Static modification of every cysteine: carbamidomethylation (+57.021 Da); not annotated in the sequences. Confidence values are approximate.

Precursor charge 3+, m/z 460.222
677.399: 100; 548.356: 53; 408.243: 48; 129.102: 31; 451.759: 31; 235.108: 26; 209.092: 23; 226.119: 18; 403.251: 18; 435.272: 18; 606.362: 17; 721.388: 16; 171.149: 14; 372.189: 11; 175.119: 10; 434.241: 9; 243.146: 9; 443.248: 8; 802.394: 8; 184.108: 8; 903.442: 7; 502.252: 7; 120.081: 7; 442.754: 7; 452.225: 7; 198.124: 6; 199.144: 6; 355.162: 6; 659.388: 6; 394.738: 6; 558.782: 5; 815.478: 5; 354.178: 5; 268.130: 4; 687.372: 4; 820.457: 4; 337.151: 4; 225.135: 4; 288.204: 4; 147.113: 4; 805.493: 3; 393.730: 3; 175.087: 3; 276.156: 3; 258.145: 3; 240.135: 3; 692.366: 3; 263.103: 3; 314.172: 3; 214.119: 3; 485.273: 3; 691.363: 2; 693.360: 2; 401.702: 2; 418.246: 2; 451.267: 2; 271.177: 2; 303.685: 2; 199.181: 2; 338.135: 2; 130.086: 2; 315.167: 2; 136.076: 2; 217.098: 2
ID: DFGGVTN[Deamidated]GKPEEK [90%]
Molecular formula: C59H91N15O23 | Theoretical neutral mass: 1377.6412 Da | Intensity explained: 19% | Bonds covered: 7 of 12
Identified fragments:
  120.08 imm. F
  129.10 y1-H2O
  130.09 y1-NH3
  147.11 y1
  235.11 a2
  258.15 y2-H2O
  263.10 b2
  276.16 y2
  401.70 y7++
  452.23 y8++
  502.25 y4
  558.78 y11++
  687.37 y6
  802.39 y7
  903.44 y8

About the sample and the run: Biological source: Cricetulus griseus. Sample conditions: strain: CHO-K1GS (non-antibody producing); material: cell pellet; medium: CD FortiCHO with 4 mM L-glutamine; treatment: cycloheximide before harvest; dose: 100 µg/ml for 5 min; time: 96 h (exponential phase). Digestion was done with trypsin. MS/MS on Orbitrap Eclipse, fragmentation by HCD.